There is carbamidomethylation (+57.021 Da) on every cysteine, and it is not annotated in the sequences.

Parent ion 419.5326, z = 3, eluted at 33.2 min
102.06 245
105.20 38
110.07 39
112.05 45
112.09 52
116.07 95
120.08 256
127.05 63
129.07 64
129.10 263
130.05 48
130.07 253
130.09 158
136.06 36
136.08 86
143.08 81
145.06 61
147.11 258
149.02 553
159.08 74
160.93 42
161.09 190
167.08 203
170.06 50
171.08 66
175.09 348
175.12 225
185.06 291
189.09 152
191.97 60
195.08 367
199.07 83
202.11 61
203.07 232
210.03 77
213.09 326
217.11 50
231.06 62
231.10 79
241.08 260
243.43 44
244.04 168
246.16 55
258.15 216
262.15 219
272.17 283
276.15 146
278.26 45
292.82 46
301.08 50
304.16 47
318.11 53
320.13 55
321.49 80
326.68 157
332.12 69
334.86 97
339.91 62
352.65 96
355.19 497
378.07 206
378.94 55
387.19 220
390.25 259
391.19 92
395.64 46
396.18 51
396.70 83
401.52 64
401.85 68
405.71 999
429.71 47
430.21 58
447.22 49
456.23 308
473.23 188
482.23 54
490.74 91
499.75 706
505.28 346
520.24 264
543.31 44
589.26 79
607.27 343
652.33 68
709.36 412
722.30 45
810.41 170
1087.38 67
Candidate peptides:
1) EESTTGFDKSR (0.99)
Modifications: none
Theoretical neutral mass: 1255.5681 Da
Mass error: +6.3 ppm
Matched intensity: 40%
From protein: Thyroid hormone receptor-associated protein 3 (THRAP3, Q9Y2W1)
Location: 803-813
Species: Homo sapiens
Matched peaks: 405.71: y(7)++; 499.75: y(9)++; 355.19: y(6)++; 709.36: y(6); 505.28: y(4); 456.23: y(8)++; 241.08: b(2)-H2O; 390.25: y(3); 120.08: immonium F; 102.06: a(1); 175.12: y(1); 262.15: y(2); 810.41: y(7); 326.68: y(5)++; 490.74: y(9)-H2O++; 396.70: y(7)-H2O++; 231.10: a(2); 652.33: y(5); 320.13: int(GFD); 112.09: immonium R-NH3; 447.22: y(8)-H2O++

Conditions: The material is from Homo sapiens. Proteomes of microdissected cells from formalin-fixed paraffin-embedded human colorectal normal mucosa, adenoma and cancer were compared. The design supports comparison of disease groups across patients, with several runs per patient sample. Conditions of this sample: material: colorectal tissue, microdissected cells (FFPE); clinical group: adenoma. Peptides were generated by digestion with trypsin. Precursors were fragmented using HCD.